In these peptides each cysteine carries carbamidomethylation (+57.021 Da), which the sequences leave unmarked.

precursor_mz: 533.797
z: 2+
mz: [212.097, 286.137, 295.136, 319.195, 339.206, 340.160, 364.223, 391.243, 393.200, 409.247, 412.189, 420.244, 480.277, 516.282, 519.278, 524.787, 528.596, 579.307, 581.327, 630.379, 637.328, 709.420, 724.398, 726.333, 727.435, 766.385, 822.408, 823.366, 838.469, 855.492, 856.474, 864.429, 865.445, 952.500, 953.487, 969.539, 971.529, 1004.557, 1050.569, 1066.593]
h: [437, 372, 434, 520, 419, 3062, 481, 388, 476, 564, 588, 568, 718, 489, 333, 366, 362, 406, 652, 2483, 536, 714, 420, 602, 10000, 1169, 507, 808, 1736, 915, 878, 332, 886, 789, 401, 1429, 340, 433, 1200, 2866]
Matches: {"PNQPPLTATK": "very high"}
Mods: none | Share of listed intensity explained: 66% | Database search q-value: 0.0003 | Protein match: Lipoma-preferred partner (LPP, Q93052) | Protein positions: 167-176 | Organism: Homo sapiens | Neutral mass: 1065.579 Da
Assigned peaks:
319.20,y3
340.16,b3
364.22,y7^2
420.24,y4
480.28,internal PPLTA
524.79,p-H2O^2
581.33,internal PPLTAT
630.38,y6
709.42,y7-H2O
727.44,y7
838.47,y8-NH3
855.49,y8
952.50,y9-NH3
969.54,y9
1066.59,p

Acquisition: The sample derives from Homo sapiens. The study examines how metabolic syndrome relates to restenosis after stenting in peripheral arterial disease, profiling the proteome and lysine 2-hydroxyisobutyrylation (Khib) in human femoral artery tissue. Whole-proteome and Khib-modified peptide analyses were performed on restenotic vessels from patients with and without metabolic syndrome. Proteolytic enzyme: trypsin. The experiment used timsTOF Pro as its mass spectrometer. The peak lists were processed by MaxQuant, which moves fragments of known charge to their 1+ m/z.